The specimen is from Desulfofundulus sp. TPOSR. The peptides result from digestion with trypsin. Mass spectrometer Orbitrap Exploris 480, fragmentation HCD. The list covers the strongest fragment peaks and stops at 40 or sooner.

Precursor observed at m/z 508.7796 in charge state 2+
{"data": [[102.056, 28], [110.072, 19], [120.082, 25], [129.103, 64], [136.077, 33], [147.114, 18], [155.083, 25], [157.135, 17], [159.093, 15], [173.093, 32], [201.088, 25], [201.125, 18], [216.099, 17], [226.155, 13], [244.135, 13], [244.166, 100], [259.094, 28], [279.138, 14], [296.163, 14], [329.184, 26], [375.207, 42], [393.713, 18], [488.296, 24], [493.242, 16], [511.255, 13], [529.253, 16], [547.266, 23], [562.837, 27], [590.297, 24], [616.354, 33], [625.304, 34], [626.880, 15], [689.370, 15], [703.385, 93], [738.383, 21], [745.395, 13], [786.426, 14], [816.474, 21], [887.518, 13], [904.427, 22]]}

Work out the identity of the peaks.
m/z 147.114: y1
m/z 244.166: y2
m/z 375.207: y3
m/z 488.296: y4
m/z 616.354: y5
m/z 703.385: y6
m/z 816.474: y7
m/z 887.518: y8
m/z 201.088: b2
m/z 529.253: b5
m/z 129.103: y1-H2O
m/z 226.155: y2-H2O
m/z 296.163: b3-H2O
m/z 511.255: b5-H2O
m/z 102.056: a1
m/z 173.093: a2
m/z 201.125: internal LS
m/z 216.099: internal SQ
m/z 329.184: internal LSQ

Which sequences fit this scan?
1) EALSQIMPK (confidence 99%)

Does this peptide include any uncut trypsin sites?
None present.

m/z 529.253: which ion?
The peak at m/z 529.253 is assigned to b5, which represents the first 5 residues (EALSQ), charge 1+.